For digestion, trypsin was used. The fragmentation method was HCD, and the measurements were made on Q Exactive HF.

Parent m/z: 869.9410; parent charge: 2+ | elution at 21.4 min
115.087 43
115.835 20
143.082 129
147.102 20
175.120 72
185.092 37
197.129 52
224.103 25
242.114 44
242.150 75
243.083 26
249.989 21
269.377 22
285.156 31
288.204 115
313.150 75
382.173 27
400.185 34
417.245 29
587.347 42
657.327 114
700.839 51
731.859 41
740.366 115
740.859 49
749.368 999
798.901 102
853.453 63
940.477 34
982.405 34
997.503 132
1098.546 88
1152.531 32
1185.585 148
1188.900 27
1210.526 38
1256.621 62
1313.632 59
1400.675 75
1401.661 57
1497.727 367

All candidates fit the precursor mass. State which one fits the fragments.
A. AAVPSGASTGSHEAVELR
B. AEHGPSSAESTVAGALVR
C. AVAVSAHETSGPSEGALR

A

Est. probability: 99%
Peaks accounted for:
175.120  y1
288.204  y2
417.245  y3
587.347  y5
853.453  y7
940.477  y8
997.503  y9
1098.546  y10
1185.585  y11
1256.621  y12
1313.632  y13
657.327  y13++
1400.675  y14
700.839  y14++
1497.727  y15
749.368  y15++
798.901  y16++
143.082  b2
242.150  b3
1152.531  b13
740.366  y15-H2O++
740.859  y15-NH3++
115.087  a2
185.092  PS internal
197.129  VP internal
224.103  PSG-H2O internal
242.114  PSG internal
313.150  PSGA internal
400.185  PSGAS internal